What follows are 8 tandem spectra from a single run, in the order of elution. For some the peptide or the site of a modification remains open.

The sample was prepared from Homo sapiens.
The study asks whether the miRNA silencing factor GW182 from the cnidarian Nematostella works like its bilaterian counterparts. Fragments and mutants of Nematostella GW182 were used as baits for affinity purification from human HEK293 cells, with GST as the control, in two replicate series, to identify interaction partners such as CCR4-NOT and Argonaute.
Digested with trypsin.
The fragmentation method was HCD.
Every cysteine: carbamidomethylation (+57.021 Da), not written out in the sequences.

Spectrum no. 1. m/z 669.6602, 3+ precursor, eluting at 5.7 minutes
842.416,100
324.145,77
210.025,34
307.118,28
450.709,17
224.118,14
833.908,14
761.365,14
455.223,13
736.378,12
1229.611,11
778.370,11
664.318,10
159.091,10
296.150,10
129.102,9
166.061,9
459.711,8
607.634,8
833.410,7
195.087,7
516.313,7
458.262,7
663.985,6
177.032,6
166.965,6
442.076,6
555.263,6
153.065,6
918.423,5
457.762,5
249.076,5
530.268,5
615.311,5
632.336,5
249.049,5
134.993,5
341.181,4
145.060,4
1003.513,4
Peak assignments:
ion	m/z
y1-H2O+	129.102
immonium W	159.091
a2+	296.150
b2+	324.145
PDK internal	341.181
PDKN internal	455.223
y15+++	607.634
y10++	615.311
y5+	632.336
precursor-NH3+++	663.985
b5+	664.318
y12++	736.378
b6+	778.370
y14-H2O++	833.410
y14-NH3++	833.908
y14++	842.416
y8+	1003.513
y10+	1229.611
Suggested sequence: WHPDKNPENKEEAERK
Match probability: 0.90
Mods: none
Molecular formula: C86H131N27O29
Explained intensity: 60%

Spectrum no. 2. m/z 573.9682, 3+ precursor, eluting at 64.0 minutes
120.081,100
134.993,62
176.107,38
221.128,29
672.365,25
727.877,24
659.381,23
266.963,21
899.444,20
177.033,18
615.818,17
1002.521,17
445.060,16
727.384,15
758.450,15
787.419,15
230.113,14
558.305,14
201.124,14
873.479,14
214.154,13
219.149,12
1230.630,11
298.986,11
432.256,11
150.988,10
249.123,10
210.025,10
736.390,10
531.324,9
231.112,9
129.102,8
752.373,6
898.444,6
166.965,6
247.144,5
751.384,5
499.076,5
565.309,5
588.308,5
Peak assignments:
ion	m/z
immonium F	120.081
y1-H2O+	129.102
a2+	221.128
TQ internal	230.113
b2-H2O+	231.112
b2+	249.123
y3+	432.256
y4+	531.324
y9++	558.305
y10++	615.818
y5+	659.381
y11++	672.365
y12-H2O++	727.384
y12-NH3++	727.877
y12++	736.390
y6+	758.450
y7+	873.479
y8+	1002.521
y10+	1230.630
Suggested sequence: FTQLDLEDVQVREK
Match probability: 0.99
Mods: none
Molecular formula: C75H122N20O26
Explained intensity: 55%
Protein's organism: Homo sapiens

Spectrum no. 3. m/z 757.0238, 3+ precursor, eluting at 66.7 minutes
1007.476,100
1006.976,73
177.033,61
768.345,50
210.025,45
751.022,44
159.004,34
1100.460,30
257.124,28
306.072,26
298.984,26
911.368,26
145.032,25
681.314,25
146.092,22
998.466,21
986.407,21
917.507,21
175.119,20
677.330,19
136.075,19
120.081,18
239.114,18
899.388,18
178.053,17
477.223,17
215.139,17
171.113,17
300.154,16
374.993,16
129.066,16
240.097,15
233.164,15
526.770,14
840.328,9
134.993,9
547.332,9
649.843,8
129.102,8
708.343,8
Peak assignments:
ion	m/z
immonium F	120.081
y1+	175.119
y4++	239.114
b2-NH3+	240.097
b2+	257.124
y4+	477.223
b9-H2O++	526.770
b12-NH3++	677.330
y6+	681.314
b6-NH3+	708.343
precursor-H2O+++	751.022
y7+	768.345
y8+	899.388
y18-NH3++	998.466
y18++	1006.976
y18++ iso1	1007.476
y10+	1100.460
Suggested sequence: QQPSRQPFTVNSMSGFGMNR
Match probability: 0.90
Mods: none
Molecular formula: C95H149N31O30S2
Explained intensity: 52%
Protein's organism: Homo sapiens

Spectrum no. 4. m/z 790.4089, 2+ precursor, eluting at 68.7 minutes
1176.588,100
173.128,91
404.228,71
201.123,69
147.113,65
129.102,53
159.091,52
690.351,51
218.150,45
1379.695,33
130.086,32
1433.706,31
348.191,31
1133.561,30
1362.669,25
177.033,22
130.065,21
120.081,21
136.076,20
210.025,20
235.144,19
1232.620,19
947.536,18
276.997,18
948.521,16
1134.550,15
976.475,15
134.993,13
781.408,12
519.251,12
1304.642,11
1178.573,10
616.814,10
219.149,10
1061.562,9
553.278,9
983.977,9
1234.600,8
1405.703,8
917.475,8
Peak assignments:
ion	m/z
immonium F	120.081
y1-H2O+	129.102
y1-NH3+	130.086
y1+	147.113
immonium W	159.091
a2+	173.128
b2+	201.123
y2+	218.150
b3+	348.191
y3+	404.228
y4+	519.251
y10++	616.814
y11++	690.351
precursor-H2O++	781.408
y7+	917.475
b9+	1061.562
y9+	1133.561
b10+	1176.588
y10+	1232.620
b11+	1362.669
y11+	1379.695
a12+	1405.703
b12+	1433.706
Suggested sequence: TVFVSERELDWAK
Match probability: 0.99
Mods: none
Molecular formula: C72H110N18O22
Explained intensity: 78%
Protein's organism: Homo sapiens

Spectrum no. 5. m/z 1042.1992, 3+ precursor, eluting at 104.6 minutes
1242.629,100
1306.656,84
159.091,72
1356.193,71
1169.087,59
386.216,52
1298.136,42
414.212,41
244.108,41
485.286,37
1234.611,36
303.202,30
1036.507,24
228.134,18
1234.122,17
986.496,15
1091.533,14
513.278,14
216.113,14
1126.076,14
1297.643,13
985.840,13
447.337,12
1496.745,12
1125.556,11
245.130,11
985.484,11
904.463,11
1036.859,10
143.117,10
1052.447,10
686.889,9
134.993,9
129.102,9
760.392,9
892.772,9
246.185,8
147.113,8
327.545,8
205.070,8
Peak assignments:
ion	m/z
y1-H2O+	129.102
a2+	143.117
y1+	147.113
immonium W	159.091
GW-CO internal	216.113
b3+	228.134
GW internal	244.108
y2+	246.185
y3+	303.202
a4+	386.216
b4+	414.212
a5+	485.286
b5+	513.278
precursor-NH3+++	1036.507
y21++	1169.087
y22-NH3++	1234.122
y22++	1242.629
b23++	1297.643
y23-NH3++	1298.136
y23++	1306.656
y24++	1356.193
Suggested sequence: GLGWVQFSSEEGLRNALQQENHIIDGVK
Match probability: 0.90
Mods: none
Molecular formula: C137H214N40O44
Explained intensity: 77%
Protein's organism: Homo sapiens

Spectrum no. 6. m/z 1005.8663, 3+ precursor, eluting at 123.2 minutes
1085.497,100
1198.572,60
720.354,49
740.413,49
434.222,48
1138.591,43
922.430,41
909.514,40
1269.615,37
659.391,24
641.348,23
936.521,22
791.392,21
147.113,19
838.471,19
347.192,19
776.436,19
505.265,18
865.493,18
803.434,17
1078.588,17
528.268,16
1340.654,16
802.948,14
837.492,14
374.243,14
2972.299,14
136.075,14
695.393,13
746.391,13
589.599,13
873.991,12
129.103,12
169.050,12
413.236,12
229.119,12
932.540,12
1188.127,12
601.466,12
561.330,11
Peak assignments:
ion	m/z
y1-H2O+	129.103
immonium Y	136.075
y1+	147.113
VE internal	229.119
y3+	347.192
b4+	413.236
y4+	434.222
y5+	505.265
b5+	528.268
b6+	641.348
y7+	720.354
b7+	740.413
y8+	791.392
b16++	802.948
b17++	838.471
b18++	873.991
b19++	909.514
y9+	922.430
y10+	1085.497
y23++	1138.591
y24++	1188.127
y11+	1198.572
y12+	1269.615
y13+	1340.654
Suggested sequence: AVELDLVPGRSPISVAAAAIYMASQASAEK
Match probability: 0.99
Mods: none
Molecular formula: C132H219N35O43S
Explained intensity: 74%
Protein's organism: Homo sapiens

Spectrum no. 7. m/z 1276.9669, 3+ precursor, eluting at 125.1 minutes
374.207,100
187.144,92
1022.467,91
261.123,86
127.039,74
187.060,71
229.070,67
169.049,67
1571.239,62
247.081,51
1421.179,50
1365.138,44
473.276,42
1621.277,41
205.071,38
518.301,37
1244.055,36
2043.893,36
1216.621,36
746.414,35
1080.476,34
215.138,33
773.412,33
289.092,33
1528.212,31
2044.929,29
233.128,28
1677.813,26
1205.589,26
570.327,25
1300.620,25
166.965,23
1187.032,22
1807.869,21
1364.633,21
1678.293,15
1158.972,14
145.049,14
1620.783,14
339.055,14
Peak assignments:
ion	m/z
a2+	187.144
b2+	215.138
LPY internal	374.207
PYLV internal	473.276
y4+	518.301
b5-H2O+	570.327
y6+	746.414
y18++	1022.467
y21++	1187.032
y11+	1216.621
y24++	1364.633
y24++ iso1	1365.138
y25++	1421.179
y28++	1571.239
y29++	1620.783
y29++ iso1	1621.277
y18+	2043.893
Suggested sequence: TLPYLVSNVIELLDVDPNDQEEDGANIDLDSQRK picked at isotope +1
Match probability: 0.75
Not ruled out: TLPYLVSN(+0.98)VIELLDVDPNDQEEDGANIDLDSQRK 0.10
Protein's organism: Homo sapiens

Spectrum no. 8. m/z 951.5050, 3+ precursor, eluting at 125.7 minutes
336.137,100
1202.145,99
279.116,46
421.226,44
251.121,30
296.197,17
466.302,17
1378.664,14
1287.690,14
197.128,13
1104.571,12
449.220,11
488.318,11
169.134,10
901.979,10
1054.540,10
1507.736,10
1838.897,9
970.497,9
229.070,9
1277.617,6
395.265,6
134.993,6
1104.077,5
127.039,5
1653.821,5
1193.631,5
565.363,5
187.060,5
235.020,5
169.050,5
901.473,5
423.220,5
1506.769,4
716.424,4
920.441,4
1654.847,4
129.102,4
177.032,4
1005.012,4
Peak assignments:
ion	m/z
PV-CO internal	169.134
PV internal	197.128
a2+	251.121
b2+	279.116
PVV internal	296.197
b3+	336.137
PVVV internal	395.265
a4+	421.226
b4+	449.220
PVVVA internal	466.302
y4+	488.318
y6+	716.424
y18++	1005.012
y19++	1054.540
y20++	1104.077
y20++ iso1	1104.571
y22-NH3++	1193.631
y22++	1202.145
y11+	1277.617
y12+	1378.664
y13+	1506.769
y14+	1653.821
y16+	1838.897
Suggested sequence: MFGIPVVVAVNAFKTDTESELDLISR picked at isotope +1
Match probability: 0.90
Mods: none
Molecular formula: C128H207N31O40S
Explained intensity: 82%
Protein's organism: Homo sapiens